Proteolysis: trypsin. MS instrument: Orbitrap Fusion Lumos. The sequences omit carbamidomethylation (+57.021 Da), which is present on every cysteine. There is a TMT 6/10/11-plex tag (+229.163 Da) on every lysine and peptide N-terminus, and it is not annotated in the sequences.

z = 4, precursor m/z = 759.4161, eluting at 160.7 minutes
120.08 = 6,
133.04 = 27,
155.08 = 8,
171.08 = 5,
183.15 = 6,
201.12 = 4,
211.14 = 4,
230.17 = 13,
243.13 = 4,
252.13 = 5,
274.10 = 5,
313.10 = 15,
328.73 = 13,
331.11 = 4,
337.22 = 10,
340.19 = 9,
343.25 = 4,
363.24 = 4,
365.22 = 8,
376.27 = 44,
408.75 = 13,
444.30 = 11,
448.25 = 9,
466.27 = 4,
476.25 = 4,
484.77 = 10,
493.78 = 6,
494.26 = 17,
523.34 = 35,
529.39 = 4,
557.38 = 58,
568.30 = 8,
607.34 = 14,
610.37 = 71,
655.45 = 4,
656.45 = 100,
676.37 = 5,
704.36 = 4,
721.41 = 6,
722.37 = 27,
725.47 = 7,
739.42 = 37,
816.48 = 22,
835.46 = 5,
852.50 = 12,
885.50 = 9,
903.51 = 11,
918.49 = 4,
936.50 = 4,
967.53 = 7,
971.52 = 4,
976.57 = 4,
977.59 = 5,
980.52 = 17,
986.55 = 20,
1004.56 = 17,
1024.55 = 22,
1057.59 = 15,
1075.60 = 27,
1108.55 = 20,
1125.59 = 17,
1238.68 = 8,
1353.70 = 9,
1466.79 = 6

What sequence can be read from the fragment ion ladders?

Precursor neutral mass is 3033.635 Da (m/z 759.4161, charge state 4+).

With water plus a proton (19.018) as the starting point, the y ladder from the C-terminus reads:
y1 376.27: +357.25 = K(+229.16)
y2 523.34: +147.07 = F
y3 610.37: +87.03 = S
y4 739.42: +129.05 = E
y5 852.50: +113.08 = L/I
y6 967.53: +115.03 = D
y7 1024.55: +57.02 = G
y8 1125.59: +101.04 = T
y9 1238.68: +113.09 = L/I
y10 1353.70: +115.02 = D
y11 1466.79: +113.09 = L/I
Last y ion to MH+: 1567.85 = a gap (residues unknown)

b ladder (N-terminus first), start = proton (1.007):
b1 343.25: +342.24 = L/I with the terminal +229.16
b2 444.30: +101.05 = T
b3 557.38: +113.08 = L/I
b4 656.45: +99.07 = V
b5 816.48: +160.03 = C(+57.02)
b6 903.51: +87.03 = S
b7 1004.56: +101.05 = T
b8 1075.60: +71.04 = A

Joining the ladders at b 1075.60 and y 1466.79: 493.26 = a gap (residues unknown)

These steps get as far as LTLVCSTA[493.26]LDLTGDLESFK, leaving the gaps open. L is written for L/I.

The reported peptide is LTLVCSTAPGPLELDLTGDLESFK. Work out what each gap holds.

PGPLE accounts for the 493.26 gap (calc. 493.254).
Calculated mass 3033.635 Da; observed 3033.635 Da.

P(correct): 99%
What each peak is: {"y1+": 376.27, "y2+": 523.34, "y3+": 610.37, "y4+": 739.42, "y5+": 852.50, "y6+": 967.53, "y7+": 1024.55, "y8+": 1125.59, "y9+": 1238.68, "y10+": 1353.70, "y11+": 1466.79, "y16++": 980.52, "b1+": 343.25, "b2+": 444.30, "b3+": 557.38, "b4+": 656.45, "b5+": 816.48, "b6+": 903.51, "b7+": 1004.56, "b8+": 1075.60, "y4-H2O+": 721.41, "y16-H2O++": 971.52, "b6-H2O+": 885.50, "b7-H2O+": 986.55, "b8-H2O+": 1057.59, "a3+": 529.39, "a7+": 976.57, "internal-PG": 155.08, "internal-PL-CO": 183.15, "internal-PL": 211.14, "internal-LE": 243.13, "internal-PGP": 252.13, "internal-TGD": 274.10, "internal-PLE": 340.19, "internal-PGPL": 365.22, "internal-PGPLE": 494.26, "internal-PLELD": 568.30, "internal-PGPLEL": 607.34, "imm F": 120.08, "imm C(cam)": 133.04, "tag ion": 230.17}